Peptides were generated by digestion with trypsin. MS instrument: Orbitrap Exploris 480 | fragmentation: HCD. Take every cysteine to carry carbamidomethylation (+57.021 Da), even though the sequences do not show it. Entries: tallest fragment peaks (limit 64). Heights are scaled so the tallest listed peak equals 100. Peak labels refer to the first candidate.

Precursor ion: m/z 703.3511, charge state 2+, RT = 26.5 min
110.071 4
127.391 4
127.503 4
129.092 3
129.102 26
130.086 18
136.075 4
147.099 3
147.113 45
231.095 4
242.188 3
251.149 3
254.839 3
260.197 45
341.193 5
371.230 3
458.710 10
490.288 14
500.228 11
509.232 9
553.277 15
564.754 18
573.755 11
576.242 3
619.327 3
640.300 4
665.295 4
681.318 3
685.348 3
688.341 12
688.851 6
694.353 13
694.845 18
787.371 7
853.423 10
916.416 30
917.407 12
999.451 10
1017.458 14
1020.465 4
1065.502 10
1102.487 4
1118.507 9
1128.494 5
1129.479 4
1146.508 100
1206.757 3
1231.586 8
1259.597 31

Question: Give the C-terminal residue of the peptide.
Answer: The residue is lysine (K).

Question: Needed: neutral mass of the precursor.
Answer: It is 1404.688 Da, since (m/z − 1.00728) × 2 gives that value.

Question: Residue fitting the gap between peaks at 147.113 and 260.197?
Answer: Gap of 113.084 observed, consistent with residue mass 113.084 for leucine or isoleucine (L/I).

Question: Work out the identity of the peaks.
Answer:
  129.102 y1-H2O
  130.086 y1-NH3
  147.113 y1
  231.095 int ET
  242.188 y2-H2O
  260.197 y2
  341.193 b3
  371.230 y3-H2O
  458.710 b8++
  490.288 y4
  500.228 b9-H2O++
  509.232 b9++
  553.277 b5
  564.754 b10-H2O++
  573.755 b10++
  619.327 y5
  640.300 b6
  694.353 prec-H2O++
  694.845 prec-NH3++
  787.371 b7
  853.423 y7
  916.416 b8
  999.451 b9-H2O
  1017.458 b9
  1065.502 y9
  1118.507 a10
  1128.494 b10-H2O
  1129.479 b10-NH3
  1146.508 b10
  1231.586 a11
  1259.597 b11

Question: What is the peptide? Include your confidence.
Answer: SPRPDSFETEIK 99%

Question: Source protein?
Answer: Rab3 GTPase-activating protein non-catalytic subunit (Rab3gap2, Q8BMG7), residues 566 to 577.

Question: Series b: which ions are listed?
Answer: b3, b5, b6, b7, b8, b9, b10 and b11.

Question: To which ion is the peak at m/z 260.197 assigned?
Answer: m/z 260.197 is assigned as y2, that is, the last 2 residues (IK), charge 1+.